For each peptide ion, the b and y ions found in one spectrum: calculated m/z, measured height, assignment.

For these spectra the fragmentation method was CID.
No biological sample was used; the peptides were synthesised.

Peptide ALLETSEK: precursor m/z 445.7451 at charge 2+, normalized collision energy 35
mass=185.128, relInt=320, ion=b2
mass=298.213, relInt=100, ion=b3
mass=353.685, relInt=160, ion=y6^2
mass=363.187, relInt=30, ion=y3
mass=410.227, relInt=40, ion=y7^2
mass=427.255, relInt=50, ion=b4
mass=464.235, relInt=100, ion=y4
mass=528.303, relInt=20, ion=b5
mass=593.278, relInt=310, ion=y5
mass=706.362, relInt=1000, ion=y6
mass=744.377, relInt=10, ion=b7
mass=819.446, relInt=10, ion=y7

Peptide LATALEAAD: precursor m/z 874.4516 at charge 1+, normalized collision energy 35
mass=357.213, relInt=20, ion=b4
mass=405.162, relInt=20, ion=y4
mass=470.297, relInt=60, ion=b5
mass=518.246, relInt=30, ion=y5
mass=589.283, relInt=20, ion=y6
mass=599.340, relInt=210, ion=b6
mass=670.377, relInt=560, ion=b7
mass=690.330, relInt=60, ion=y7
mass=741.414, relInt=1000, ion=b8

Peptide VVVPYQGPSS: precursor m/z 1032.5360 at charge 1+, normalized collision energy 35
mass=475.215, relInt=60, ion=y5
mass=686.387, relInt=100, ion=b6
mass=735.331, relInt=1000, ion=y7
mass=743.409, relInt=70, ion=b7
mass=834.399, relInt=120, ion=y8
mass=927.493, relInt=40, ion=b9

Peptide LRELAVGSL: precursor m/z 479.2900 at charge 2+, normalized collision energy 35
mass=219.134, relInt=170, ion=y2
mass=270.192, relInt=30, ion=b2
mass=276.155, relInt=350, ion=y3
mass=370.227, relInt=10, ion=b7^2
mass=375.224, relInt=280, ion=y4
mass=399.235, relInt=210, ion=b3
mass=413.743, relInt=510, ion=b8^2
mass=422.748, relInt=10, ion=y8^2
mass=446.261, relInt=110, ion=y5
mass=512.319, relInt=130, ion=b4
mass=583.356, relInt=450, ion=b5
mass=682.425, relInt=1000, ion=b6
mass=688.388, relInt=40, ion=y7
mass=739.446, relInt=220, ion=b7
mass=826.478, relInt=300, ion=b8